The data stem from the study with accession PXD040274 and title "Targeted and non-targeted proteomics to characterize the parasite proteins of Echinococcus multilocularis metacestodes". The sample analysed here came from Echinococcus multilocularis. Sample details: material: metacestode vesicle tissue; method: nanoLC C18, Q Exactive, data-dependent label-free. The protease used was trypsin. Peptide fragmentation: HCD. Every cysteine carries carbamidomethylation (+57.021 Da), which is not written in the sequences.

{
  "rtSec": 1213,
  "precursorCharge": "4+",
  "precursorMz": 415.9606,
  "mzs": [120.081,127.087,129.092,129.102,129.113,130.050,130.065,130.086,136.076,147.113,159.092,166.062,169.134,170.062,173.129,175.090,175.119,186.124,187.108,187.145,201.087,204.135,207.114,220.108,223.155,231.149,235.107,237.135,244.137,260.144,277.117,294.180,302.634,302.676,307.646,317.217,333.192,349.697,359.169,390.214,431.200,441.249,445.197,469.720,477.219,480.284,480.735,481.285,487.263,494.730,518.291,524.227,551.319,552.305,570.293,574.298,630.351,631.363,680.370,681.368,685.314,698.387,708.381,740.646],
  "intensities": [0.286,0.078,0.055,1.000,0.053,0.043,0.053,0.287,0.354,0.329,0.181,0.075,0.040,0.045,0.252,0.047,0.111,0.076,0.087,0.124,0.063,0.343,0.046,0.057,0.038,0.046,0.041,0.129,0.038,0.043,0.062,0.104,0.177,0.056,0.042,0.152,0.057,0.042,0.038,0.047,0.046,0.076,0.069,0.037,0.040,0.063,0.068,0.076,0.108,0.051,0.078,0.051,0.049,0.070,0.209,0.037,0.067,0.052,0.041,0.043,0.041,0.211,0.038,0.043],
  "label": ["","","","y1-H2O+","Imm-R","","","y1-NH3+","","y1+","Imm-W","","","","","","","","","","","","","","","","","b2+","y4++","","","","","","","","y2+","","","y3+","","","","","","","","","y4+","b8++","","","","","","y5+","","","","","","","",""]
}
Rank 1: VHLDDRDHVSPGWK
Posterior probability: 99%
Mods: none
Elemental formula: C73H109N23O22
Monoisotopic mass: 1659.8118 Da
Explained intensity: 34%
Backbone bonds with an ion: 7 of 13
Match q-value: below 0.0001
Source protein: Proline--tRNA ligase (EmuJ_000520000, A0A068Y6M9)
Neutral mass: 1659.813 Da
Order taken from the database: V1-H2, L3-H8